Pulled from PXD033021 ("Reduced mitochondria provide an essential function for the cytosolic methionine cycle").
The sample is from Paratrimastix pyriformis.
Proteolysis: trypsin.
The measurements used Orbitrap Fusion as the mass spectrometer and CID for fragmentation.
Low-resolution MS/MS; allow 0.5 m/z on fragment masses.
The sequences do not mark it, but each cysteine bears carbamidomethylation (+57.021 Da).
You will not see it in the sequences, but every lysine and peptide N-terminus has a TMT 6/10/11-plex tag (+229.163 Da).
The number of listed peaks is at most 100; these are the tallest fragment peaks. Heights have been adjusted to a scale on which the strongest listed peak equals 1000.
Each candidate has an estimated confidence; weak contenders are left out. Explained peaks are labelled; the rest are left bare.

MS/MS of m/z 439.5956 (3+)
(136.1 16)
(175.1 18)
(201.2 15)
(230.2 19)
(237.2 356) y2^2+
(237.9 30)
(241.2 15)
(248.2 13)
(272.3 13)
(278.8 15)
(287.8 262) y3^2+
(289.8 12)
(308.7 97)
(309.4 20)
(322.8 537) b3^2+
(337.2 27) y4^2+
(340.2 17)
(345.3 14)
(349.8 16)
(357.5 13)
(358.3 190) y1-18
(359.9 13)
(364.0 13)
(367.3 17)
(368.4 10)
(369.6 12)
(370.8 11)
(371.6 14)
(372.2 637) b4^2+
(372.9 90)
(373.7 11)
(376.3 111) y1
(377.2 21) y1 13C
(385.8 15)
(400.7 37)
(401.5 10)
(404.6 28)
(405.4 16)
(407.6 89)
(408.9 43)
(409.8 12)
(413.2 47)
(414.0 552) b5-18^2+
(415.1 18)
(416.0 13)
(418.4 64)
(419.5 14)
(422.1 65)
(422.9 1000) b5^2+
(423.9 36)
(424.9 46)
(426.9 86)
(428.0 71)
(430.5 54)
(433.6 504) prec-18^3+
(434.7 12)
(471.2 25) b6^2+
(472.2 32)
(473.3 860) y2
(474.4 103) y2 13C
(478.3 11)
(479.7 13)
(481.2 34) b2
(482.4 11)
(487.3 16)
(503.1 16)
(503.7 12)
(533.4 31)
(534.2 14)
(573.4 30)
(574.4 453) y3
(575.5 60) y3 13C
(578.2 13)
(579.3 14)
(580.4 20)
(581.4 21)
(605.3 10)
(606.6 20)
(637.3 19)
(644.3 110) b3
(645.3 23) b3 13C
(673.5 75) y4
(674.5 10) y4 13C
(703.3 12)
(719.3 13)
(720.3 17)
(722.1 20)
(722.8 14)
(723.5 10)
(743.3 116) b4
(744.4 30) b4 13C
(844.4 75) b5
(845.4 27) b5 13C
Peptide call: HNYVTPK
P(correct): 99%
Other possibilities: none close
Mods: only the fixed ones
Elemental formula: C55[13C]8H99N13[15N]2O15
Calculated mass: 1315.7654 Da
Precursor error: -0.3 ppm
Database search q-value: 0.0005
Protein match: Dynein-1-alpha heavy chain (PAPYR_6141, A0ABQ8UIC2)
Measured neutral mass: 1315.765 Da
Order taken from the database: H1-N2